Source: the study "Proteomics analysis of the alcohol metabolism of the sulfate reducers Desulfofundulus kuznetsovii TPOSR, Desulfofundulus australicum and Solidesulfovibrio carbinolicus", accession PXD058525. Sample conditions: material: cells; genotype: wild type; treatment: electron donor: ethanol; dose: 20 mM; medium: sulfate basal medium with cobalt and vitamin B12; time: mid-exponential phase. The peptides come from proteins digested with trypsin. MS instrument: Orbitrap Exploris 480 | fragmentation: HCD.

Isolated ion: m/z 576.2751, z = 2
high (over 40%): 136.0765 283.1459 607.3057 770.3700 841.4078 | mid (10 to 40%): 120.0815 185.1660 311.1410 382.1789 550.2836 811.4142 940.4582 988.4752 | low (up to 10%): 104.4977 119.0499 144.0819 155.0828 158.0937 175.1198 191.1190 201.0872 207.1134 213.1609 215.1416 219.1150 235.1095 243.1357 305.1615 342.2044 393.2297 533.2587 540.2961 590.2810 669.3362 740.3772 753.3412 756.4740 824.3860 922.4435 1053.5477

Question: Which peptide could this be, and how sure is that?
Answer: YFAYGPMFR
Posterior probability: 0.99

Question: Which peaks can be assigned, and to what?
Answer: 841.4078 -> y7, 136.0765 -> imm(Y), 283.1459 -> a2, 770.3700 -> y6, 607.3057 -> y5, 120.0815 -> imm(F), 311.1410 -> b2, 988.4752 -> y8, 550.2836 -> y4, 382.1789 -> b3, 175.1198 -> y1, 590.2810 -> y5-NH3, 207.1134 -> int AY-CO, 533.2587 -> y4-NH3, 219.1150 -> int FA, 191.1190 -> int FA-CO, 305.1615 -> y2-NH3, 824.3860 -> y7-NH3, 753.3412 -> y6-NH3, 155.0828 -> int GP, 235.1095 -> int AY, 158.0937 -> y1-NH3
Further peaks fit a co-eluting peptide: VIEAAEFFAR (2+), giving 213.1609 -> b2, 342.2044 -> b3, 393.2297 -> y3, 540.2961 -> y4, 669.3362 -> y5, 740.3772 -> y6, 811.4142 -> y7, 940.4582 -> y8, 1053.5477 -> y9